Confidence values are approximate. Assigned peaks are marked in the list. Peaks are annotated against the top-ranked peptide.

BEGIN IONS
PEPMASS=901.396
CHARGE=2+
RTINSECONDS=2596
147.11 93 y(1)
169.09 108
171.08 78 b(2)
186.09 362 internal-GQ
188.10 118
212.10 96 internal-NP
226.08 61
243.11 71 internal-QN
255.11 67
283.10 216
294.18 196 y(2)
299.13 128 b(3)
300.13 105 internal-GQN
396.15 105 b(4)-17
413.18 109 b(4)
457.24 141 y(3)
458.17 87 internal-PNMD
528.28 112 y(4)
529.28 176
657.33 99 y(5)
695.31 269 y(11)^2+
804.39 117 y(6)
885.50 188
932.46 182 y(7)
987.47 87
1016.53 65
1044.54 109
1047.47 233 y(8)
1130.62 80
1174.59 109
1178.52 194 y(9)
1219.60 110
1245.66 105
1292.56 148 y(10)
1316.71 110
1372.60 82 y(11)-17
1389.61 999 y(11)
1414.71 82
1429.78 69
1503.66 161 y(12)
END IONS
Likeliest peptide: (ac)-AGQNPNMDQFEAYFK (0.99)
Formula: C80H112N20O26S
Matched intensity: 69%
Bonds covered: 13 of 14
Order taken from the database: A1-G2

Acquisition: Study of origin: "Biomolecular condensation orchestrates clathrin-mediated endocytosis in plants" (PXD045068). The specimen is from Arabidopsis thaliana. Protein digestion was performed with trypsin. The experiment used Q Exactive as its mass spectrometer.